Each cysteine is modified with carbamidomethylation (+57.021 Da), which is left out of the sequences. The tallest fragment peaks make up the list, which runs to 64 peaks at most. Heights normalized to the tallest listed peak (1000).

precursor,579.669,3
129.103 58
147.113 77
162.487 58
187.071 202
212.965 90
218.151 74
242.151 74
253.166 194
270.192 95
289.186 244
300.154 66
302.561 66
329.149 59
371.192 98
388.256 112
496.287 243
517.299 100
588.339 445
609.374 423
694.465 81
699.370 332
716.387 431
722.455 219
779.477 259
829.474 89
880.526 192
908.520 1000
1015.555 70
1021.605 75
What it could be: {"LRPELLGEIQAEVAAK": 0.99}
Modifications: none | Calculated mass: 1735.9832 Da | Matched intensity: 94% | Bond coverage: 13 of 15 | Neutral mass: 1735.985 Da | Residues whose order the peaks leave open: L1-R2, P3-E4
Peaks accounted for:
129.103 58 <y1-H2O+>
147.113 77 <y1+>
162.487 58 <?>
187.071 202 <internal GE>
212.965 90 <?>
218.151 74 <y2+>
242.151 74 <internal IQ>
253.166 194 <b2-NH3+>
270.192 95 <b2+>
289.186 244 <y3+>
300.154 66 <internal LGE>
302.561 66 <?>
329.149 59 <?>
371.192 98 <internal EIQ>
388.256 112 <y4+>
496.287 243 <b4+>
517.299 100 <y5+>
588.339 445 <y6+>
609.374 423 <b5+>
694.465 81 <a6+>
699.370 332 <y7-NH3+>
716.387 431 <y7+>
722.455 219 <b6+>
779.477 259 <b7+>
829.474 89 <y8+>
880.526 192 <a8+>
908.520 1000 <b8+>
1015.555 70 <?>
1021.605 75 <b9+>

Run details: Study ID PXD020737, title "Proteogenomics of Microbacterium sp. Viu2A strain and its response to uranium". The sample was obtained from Microbacterium sp. Shotgun proteomics of the bacterium Microbacterium sp. Viu2A exposed to 10 µM uranyl nitrate versus an unexposed control. Cells were sampled 30 min, 4 h and 24 h after exposure, and proteins were identified against a database derived from the strain's complete genome. Recorded for this sample: strain: Viu2A. Proteolysis: trypsin. Instrument used: Q Exactive HF.